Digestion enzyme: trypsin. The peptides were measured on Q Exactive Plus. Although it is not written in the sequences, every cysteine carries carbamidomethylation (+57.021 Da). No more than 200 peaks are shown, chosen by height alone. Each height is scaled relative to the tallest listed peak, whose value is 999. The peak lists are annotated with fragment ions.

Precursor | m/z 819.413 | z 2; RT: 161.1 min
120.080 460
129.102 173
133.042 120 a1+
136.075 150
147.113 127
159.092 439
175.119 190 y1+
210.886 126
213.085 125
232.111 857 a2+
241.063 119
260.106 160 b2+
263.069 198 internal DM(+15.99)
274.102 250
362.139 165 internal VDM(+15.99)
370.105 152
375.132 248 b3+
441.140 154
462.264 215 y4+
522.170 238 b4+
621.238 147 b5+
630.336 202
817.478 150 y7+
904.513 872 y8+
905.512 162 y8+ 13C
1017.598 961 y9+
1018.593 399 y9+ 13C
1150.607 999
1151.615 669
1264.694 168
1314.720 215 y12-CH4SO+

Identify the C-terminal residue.
R, that is, arginine.

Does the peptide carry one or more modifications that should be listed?
Yes, the peptide bears oxidation on M4.

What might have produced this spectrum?
1) CVDM(+15.99)VISELISTVR - very high

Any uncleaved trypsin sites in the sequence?
Count: 0.

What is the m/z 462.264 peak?
m/z 462.264 is labelled y4+, which refers to the last 4 residues (STVR), charge 1+.

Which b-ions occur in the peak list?
b2, b3, b4 and b5.

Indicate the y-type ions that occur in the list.
y1, y4, y7, y8 and y9.